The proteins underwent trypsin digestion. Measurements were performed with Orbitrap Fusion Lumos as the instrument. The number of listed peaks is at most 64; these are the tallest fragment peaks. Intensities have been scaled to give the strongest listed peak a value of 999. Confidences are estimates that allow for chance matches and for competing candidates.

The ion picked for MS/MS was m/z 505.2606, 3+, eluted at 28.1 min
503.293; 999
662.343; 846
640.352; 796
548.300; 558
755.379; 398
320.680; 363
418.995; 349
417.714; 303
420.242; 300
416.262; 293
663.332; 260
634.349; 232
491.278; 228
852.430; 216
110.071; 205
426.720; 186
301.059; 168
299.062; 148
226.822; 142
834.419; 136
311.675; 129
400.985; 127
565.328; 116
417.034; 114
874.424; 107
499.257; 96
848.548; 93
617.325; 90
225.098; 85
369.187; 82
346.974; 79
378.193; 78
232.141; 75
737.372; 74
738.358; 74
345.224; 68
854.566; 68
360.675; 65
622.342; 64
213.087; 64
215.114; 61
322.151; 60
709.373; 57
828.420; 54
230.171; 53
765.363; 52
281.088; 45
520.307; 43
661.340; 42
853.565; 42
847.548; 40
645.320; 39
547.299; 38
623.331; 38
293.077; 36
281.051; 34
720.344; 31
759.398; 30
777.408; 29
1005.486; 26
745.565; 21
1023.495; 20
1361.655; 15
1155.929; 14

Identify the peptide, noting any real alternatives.
(tmtpro)-DAGNPN(deam)HSAIGR
P(correct): 0.99
Runners-up: n/a

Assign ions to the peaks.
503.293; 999 y5+
662.343; 846 b4+
640.352; 796 y6+
548.300; 558 b3+
755.379; 398 y7+
320.680; 363 y6++
418.995; 349 unknown
417.714; 303 y8-H2O++
420.242; 300 b1+
416.262; 293 y4+
663.332; 260 unknown
634.349; 232 a4+
491.278; 228 b2+
852.430; 216 y8+
110.071; 205 H immonium
426.720; 186 y8++
301.059; 168 unknown
299.062; 148 unknown
226.822; 142 unknown
834.419; 136 y8-H2O+
311.675; 129 y6-H2O++
400.985; 127 unknown
565.328; 116 unknown
417.034; 114 unknown
874.424; 107 b6+
499.257; 96 precursor-H2O+++
848.548; 93 unknown
617.325; 90 unknown
225.098; 85 internal HS
369.187; 82 y7-H2O++
346.974; 79 unknown
378.193; 78 y7++
232.141; 75 y2+
737.372; 74 y7-H2O+
738.358; 74 y7-NH3+
345.224; 68 y3+
854.566; 68 unknown
360.675; 65 unknown
622.342; 64 y6-H2O+
213.087; 64 internal PN(deam)
215.114; 61 y2-NH3+
322.151; 60 unknown
709.373; 57 unknown
828.420; 54 unknown
230.171; 53 unknown
765.363; 52 unknown
281.088; 45 unknown
520.307; 43 a3+
661.340; 42 unknown
853.565; 42 unknown
847.548; 40 unknown
645.320; 39 b4-NH3+
547.299; 38 unknown
623.331; 38 y6-NH3+
293.077; 36 unknown
281.051; 34 unknown
720.344; 31 unknown
759.398; 30 b5+
777.408; 29 unknown
1005.486; 26 y10-H2O+
745.565; 21 unknown
1023.495; 20 y10+
1361.655; 15 unknown
1155.929; 14 unknown

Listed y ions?
y2, y3, y4, y5, y6, y7, y8 and y10.

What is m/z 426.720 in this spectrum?
m/z 426.720 is due to y8++, that is, the last 8 residues (PNHSAIGR), charge 2+.